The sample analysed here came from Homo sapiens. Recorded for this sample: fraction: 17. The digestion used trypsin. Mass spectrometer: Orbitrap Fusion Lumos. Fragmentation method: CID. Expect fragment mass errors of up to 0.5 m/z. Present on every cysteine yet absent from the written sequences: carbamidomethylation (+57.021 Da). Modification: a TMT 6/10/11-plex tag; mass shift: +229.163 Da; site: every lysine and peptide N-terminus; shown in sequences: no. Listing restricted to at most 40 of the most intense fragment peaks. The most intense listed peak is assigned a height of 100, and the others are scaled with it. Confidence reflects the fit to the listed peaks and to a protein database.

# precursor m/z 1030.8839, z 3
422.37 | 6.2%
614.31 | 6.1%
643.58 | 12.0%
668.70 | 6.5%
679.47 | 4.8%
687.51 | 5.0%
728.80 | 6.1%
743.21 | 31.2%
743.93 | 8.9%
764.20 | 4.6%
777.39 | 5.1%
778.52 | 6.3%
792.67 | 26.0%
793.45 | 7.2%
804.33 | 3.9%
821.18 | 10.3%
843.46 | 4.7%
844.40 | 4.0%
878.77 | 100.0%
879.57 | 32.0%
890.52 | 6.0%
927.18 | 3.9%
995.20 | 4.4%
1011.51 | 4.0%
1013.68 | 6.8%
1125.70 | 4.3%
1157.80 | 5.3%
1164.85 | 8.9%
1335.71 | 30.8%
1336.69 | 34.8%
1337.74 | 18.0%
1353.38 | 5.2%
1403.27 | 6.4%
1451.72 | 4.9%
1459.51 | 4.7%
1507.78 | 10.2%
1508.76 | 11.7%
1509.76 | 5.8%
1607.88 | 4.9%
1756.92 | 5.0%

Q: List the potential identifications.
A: RLDNDISLEAQVGDPNSFLNYLVLR
Est. probability: 99%

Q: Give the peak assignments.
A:
422.37: b5++
614.31: b3
643.58: b9++
743.21: b11++
777.39: y6
792.67: b12++
821.18: b13++
843.46: b5
878.77: b14++
890.52: y7
927.18: b15++
1157.80: b19++
1335.71: y11
1353.38: y24++
1507.78: y13
1508.76: y13 13C